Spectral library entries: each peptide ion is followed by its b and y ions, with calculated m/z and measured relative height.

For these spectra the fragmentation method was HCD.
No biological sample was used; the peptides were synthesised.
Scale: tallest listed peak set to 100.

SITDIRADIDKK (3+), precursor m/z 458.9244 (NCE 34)
147.113	70	y1
201.123	46	b2
275.208	89	y2
390.235	5	y3
423.246	3	y7²⁺
479.788	91	y8²⁺
503.319	12	y4
537.301	11	y9²⁺
587.825	100	y10²⁺
618.346	3	y5
644.367	3	y11²⁺
686.383	5	b6
689.383	7	y6

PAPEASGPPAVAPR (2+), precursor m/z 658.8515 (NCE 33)
169.097	100	b2
175.119	79	y1
266.150	11	b3
272.172	30	y2
343.209	19	y3
354.214	17	y7²⁺
395.193	9	b4
574.807	97	y12²⁺
610.325	10	y13²⁺
707.420	56	y7
764.441	51	y8
851.473	65	y9
875.426	14	b10
922.510	75	y10
1051.553	21	y11
1148.606	28	y12

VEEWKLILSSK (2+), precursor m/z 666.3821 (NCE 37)
147.113	64	y1
229.118	100	b2
234.145	30	y2
321.177	39	y3
358.161	40	b3
434.261	45	y4
544.240	6	b4
547.345	27	y5
660.429	46	y6
672.335	6	b5
785.419	12	b6
788.524	34	y7
898.503	9	b7
974.603	19	y8
1103.646	9	y9

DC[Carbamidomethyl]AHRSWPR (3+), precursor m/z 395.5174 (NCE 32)
136.589	1	y2²⁺
175.119	9	y1
272.172	16	y2
276.065	6	b2
320.635	1	b5²⁺
347.102	1	b3
351.196	17	y5²⁺
364.151	1	b6²⁺
419.725	48	y6²⁺
455.244	100	y7²⁺
457.190	1	b7²⁺
458.251	4	y3
484.161	1	b4
535.259	19	y8²⁺
545.283	15	y4
701.384	1	y5
727.294	1	b6

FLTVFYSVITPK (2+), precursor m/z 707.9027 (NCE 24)
147.113	3	y1
244.166	29	y2
261.160	49	b2
345.213	31	y3
362.207	29	b3
458.297	11	y4
461.276	7	b4
477.768	4	y8²⁺
527.303	1	y9²⁺
557.366	12	y5
577.826	5	y10²⁺
608.344	5	b5
634.368	1	y11²⁺
644.398	28	y6
771.408	2	b6
807.461	45	y7
858.440	2	b7
954.529	98	y8
957.508	2	b8
1053.598	36	y9
1070.592	3	b9
1154.646	100	y10
1171.640	2	b10
1267.730	3	y11

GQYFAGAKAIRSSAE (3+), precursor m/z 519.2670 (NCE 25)
148.060	3	y1
186.087	28	b2
219.098	1	y2
349.151	3	b3
367.196	1	y7²⁺
393.162	1	y4
431.243	1	y8²⁺
466.762	1	y9²⁺
495.272	5	y10²⁺
496.219	1	b4
504.269	1	b10²⁺
530.791	12	y11²⁺
549.263	1	y5
567.256	1	b5
604.325	25	y12²⁺
662.347	1	y6
669.352	1	b13²⁺
685.857	100	y13²⁺
695.315	1	b7
704.870	1	b14²⁺
733.384	2	y7
749.886	1	y14²⁺
861.479	1	y8
932.516	1	y9
989.537	1	y10
1060.575	1	y11

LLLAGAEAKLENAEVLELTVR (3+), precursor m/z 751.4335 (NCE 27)
175.119	8	y1
227.175	97	b2
274.187	7	y2
340.259	36	b3
365.727	2	y6²⁺
375.235	13	y3
411.297	14	b4
415.261	2	y7²⁺
468.318	4	b5
488.319	22	y4
515.301	1	y9²⁺
539.355	5	b6
555.332	1	b11²⁺
612.353	4	b12²⁺
617.362	41	y5
647.872	6	b13²⁺
668.398	4	b7
712.393	15	b14²⁺
730.446	57	y6
739.435	4	b8
757.433	7	y13²⁺
761.927	4	b15²⁺
792.951	16	y14²⁺
829.514	33	y7
857.473	14	y15²⁺
867.530	2	b9
892.991	14	y16²⁺
921.502	92	y17²⁺
957.021	100	y18²⁺
958.557	26	y8
980.614	3	b10
1013.563	91	y19²⁺
1029.594	10	y9
1070.105	6	y20²⁺
1109.656	6	b11
1143.637	11	y10
1223.699	2	b12
1272.679	14	y11
1294.737	2	b13
1385.763	12	y12
1423.779	4	b14
1513.858	2	y13
1522.848	1	b15

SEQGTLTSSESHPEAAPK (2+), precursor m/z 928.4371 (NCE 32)
147.113	11	y1
217.082	25	b2
244.166	82	y2
315.203	21	y3
345.140	16	b3
386.240	11	y4
503.210	9	b5
612.335	84	y6
820.400	14	y16²⁺
965.469	16	y9
1052.501	26	y10
1139.533	54	y11
1240.580	100	y12
1244.539	12	b12
1353.664	33	y13
1511.734	19	y15
1612.708	15	b16

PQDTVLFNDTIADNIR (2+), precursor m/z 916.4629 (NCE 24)
175.119	16	y1
226.119	48	b2
341.146	49	b3
402.246	24	y3
442.193	36	b4
517.273	10	y4
541.262	45	b5
588.310	38	y5
654.346	46	b6
701.394	16	y6
801.414	15	b7
802.442	27	y7
1030.484	13	b9
1031.512	58	y9
1178.580	93	y10
1244.616	11	b11
1291.664	100	y11
1390.733	26	y12
1430.680	12	b13
1491.780	22	y13
1606.807	34	y14

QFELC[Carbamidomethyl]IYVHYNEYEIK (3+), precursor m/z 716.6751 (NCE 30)
147.113	43	y1
260.197	61	y2
276.134	7	b2
405.177	5	b3
548.259	73	y8²⁺
552.303	6	y4
597.793	14	y9²⁺
679.325	60	y10²⁺
681.345	7	y5
735.867	38	y11²⁺
795.388	34	y6
815.882	100	y12²⁺
872.424	45	y13²⁺
936.945	34	y14²⁺
958.452	53	y7
1010.480	9	y15²⁺
1095.510	73	y8
1194.579	30	y9
1357.642	20	y10
1470.726	7	y11

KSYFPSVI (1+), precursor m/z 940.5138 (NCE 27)
216.134	5	b2
415.255	68	y4
526.266	100	b4
562.324	43	y5
623.319	9	b5
710.351	11	b6
725.387	5	y6
809.419	78	b7

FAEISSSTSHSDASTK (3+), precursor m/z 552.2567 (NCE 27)
147.113	6	y1
219.113	53	b2
248.160	3	y2
335.193	2	y3
348.155	29	b3
406.230	5	y4
416.693	1	y8²⁺
461.239	4	b4
467.217	3	y9²⁺
510.733	11	y10²⁺
521.257	2	y5
524.241	2	b10²⁺
548.271	2	b5
554.249	20	y11²⁺
597.765	84	y12²⁺
608.289	6	y6
654.307	55	y13²⁺
718.829	100	y14²⁺
745.348	9	y7
754.347	47	y15²⁺
832.380	5	y8
933.427	4	y9
1020.459	4	y10
1107.491	4	y11
1194.523	7	y12

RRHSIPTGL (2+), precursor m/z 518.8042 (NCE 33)
132.102	7	y1
189.123	11	y2
269.154	10	b4²⁺
290.171	17	y3
313.210	16	b2
325.696	12	b5²⁺
374.222	10	b6²⁺
387.224	100	y4
424.746	11	b7²⁺
450.268	5	b3
453.257	31	b8²⁺
500.308	9	y5
537.300	4	b4
587.340	3	y6
650.385	16	b5
724.399	14	y7
880.500	3	y8

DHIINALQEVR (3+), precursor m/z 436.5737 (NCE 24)
175.119	8	y1
253.093	8	b2
266.148	5	y4²⁺
274.187	13	y2
297.156	3	b5²⁺
332.674	6	b6²⁺
366.177	11	b3
403.230	21	y3
479.261	9	b4
531.289	100	y4
593.304	20	b5
644.373	10	y5
664.341	80	b6
777.425	5	b7